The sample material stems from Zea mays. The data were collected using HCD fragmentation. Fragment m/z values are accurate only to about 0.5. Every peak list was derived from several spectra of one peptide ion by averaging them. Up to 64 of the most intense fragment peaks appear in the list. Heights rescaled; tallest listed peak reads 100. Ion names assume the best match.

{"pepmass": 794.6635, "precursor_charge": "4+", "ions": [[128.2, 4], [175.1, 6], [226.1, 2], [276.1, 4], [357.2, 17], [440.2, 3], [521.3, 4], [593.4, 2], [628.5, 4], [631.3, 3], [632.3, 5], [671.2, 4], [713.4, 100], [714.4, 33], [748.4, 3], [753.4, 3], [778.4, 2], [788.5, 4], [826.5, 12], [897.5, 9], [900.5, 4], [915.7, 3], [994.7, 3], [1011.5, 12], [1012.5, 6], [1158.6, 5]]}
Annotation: 175.1 = y1 +R; 713.4 = y6; 357.2 = y6 2+; 826.5 = y7 +L; 897.5 = y8 +A; 1011.5 = y9 +N; 1158.6 = y10 +F; 671.2 = b11 2+; 915.7 = b15 2+; 778.4 = y14-H2O 2+; 714.4 = y6 13C; 1012.5 = y9 13C
Plausible peptides:
1. VTVFQQPHYLQNFVQSTFNALPVDQVR (0.90)
Modified residues: none | Molecular formula: C146H219N39O41 | Theoretical neutral mass: 3174.6251 Da | Species: Zea mays | Residues the ladder does not order: V1-Q11, N12-Q15, S16-T17, P22-V26